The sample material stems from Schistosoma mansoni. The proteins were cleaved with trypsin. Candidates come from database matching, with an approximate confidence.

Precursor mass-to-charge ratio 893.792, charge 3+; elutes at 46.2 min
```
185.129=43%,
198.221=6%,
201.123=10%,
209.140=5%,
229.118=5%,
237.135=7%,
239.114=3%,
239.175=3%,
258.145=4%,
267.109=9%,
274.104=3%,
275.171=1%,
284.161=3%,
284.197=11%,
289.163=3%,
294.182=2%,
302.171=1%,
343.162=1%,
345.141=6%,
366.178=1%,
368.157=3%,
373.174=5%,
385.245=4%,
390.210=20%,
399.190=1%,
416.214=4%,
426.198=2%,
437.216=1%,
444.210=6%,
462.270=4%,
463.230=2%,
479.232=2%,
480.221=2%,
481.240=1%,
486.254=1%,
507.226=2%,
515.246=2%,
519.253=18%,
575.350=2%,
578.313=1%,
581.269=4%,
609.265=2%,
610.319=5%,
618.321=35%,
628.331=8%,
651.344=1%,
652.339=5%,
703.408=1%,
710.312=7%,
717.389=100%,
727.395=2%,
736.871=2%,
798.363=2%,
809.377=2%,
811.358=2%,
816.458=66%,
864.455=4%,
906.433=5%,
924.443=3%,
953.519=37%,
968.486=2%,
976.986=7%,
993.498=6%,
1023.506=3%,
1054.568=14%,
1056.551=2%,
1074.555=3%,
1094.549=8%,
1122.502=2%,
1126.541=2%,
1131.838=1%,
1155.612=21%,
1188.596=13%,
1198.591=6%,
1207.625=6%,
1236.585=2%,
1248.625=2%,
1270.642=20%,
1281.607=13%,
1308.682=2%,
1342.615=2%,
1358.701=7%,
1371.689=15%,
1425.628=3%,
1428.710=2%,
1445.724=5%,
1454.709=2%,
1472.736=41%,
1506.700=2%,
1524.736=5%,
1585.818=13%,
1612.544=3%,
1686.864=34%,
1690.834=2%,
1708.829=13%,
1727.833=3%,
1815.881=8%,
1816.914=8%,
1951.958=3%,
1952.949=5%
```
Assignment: AIVTGDAVHETITTDTTHVVVETGGR (0.99)
Mods: none | Elemental formula: C113H187N33O42 | Calculated monoisotopic mass: 2678.3511 Da | Cleavages seen: 20 of 25 | Observed mass: 2678.354 Da | Order taken from the database: A1-I2, G5-A7, G24-R26
Marked peaks: 717.389 -> y7, 816.458 -> y8, 185.129 -> b2, 1472.736 -> y14, 953.519 -> y9, 618.321 -> y6, 1686.864 -> y16, 1155.612 -> y11, 1270.642 -> y12, 390.210 -> y4, 519.253 -> y5, 1371.689 -> y13, 1054.568 -> y10, 1708.829 -> b17-H2O, 1585.818 -> y15, 284.197 -> b3, 201.123 -> internal-VT, 267.109 -> internal-HE, 628.331 -> b7, 1094.549 -> b11, 976.986 -> y18++, 237.135 -> internal-VH, 1198.591 -> y23++, 993.498 -> b10, 345.141 -> internal-TGDA, 1207.625 -> b12, 373.174 -> internal-VTGD, 610.319 -> b7-H2O, 209.140 -> internal-VH-CO, 258.145 -> internal-VTG, 385.245 -> b4, 864.455 -> b9, 289.163 -> y3, 274.104 -> internal-TGD, 239.114 -> internal-TH, 368.157 -> internal-HET, 1308.682 -> b13, 727.395 -> b8, 736.871 -> y14++, 481.240 -> internal-HETI, 343.162 -> internal-GDAV, 437.216 -> internal-AVHE, 578.313 -> y11++, 366.178 -> internal-VHE
Probably co-isolated: VEISGLNEQNQISVTR (2+), giving 229.118 -> b2, 462.270 -> y4, 486.254 -> b5, 575.350 -> y5, 703.408 -> y6, 1074.555 -> y9, 1188.596 -> y10, 1358.701 -> y12